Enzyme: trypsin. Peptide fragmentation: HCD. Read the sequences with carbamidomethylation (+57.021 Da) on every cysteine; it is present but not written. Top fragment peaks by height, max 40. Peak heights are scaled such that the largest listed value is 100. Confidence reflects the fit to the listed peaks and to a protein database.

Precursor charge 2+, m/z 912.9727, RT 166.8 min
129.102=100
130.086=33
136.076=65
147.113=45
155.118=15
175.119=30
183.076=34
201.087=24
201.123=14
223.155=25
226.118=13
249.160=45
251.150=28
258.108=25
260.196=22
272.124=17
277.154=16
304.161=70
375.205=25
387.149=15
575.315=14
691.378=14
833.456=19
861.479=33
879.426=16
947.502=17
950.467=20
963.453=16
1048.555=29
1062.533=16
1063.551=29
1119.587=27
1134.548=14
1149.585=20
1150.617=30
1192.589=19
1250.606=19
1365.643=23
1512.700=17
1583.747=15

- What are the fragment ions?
  y1 147.113, y2 260.196, y6 691.378, y8 833.456, y9 947.502, y10 1048.555, y11 1119.587, y12 1250.606, y14 1512.700, y15 1583.747, b5 575.315, b11 1134.548, b13 1365.643, y1-18 129.102, y1-17 130.086

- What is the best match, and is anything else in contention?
  KLAFDMATNAACASLLK, probability 0.99

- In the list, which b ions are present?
  b5, b11 and b13.

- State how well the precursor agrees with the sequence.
  Using the theoretical m/z of 912.9710, one obtains an error of +1.9 ppm.

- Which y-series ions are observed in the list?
  y1, y2, y6, y8, y9, y10, y11, y12, y14 and y15.

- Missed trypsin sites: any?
  Missed sites: 1, after K1.